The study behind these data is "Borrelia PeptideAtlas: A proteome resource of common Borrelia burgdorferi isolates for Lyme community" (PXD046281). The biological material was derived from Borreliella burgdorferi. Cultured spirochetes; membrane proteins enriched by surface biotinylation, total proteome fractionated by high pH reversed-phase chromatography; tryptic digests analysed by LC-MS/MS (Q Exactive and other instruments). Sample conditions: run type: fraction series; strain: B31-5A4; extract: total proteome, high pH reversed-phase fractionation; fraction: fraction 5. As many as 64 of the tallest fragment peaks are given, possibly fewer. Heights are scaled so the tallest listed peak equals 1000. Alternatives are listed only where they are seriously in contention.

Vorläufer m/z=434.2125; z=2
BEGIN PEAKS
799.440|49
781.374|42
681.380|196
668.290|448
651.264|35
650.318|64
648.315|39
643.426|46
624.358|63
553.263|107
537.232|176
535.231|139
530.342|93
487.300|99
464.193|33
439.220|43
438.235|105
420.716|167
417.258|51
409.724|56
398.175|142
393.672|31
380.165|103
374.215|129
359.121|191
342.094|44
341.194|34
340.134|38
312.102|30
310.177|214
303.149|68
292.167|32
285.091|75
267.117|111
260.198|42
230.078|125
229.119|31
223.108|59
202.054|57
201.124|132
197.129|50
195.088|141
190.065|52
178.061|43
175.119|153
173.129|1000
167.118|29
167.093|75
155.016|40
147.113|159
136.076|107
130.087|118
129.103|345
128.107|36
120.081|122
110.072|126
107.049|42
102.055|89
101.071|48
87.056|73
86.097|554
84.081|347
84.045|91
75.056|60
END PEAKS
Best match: none found
Measured neutral mass: 866.410 Da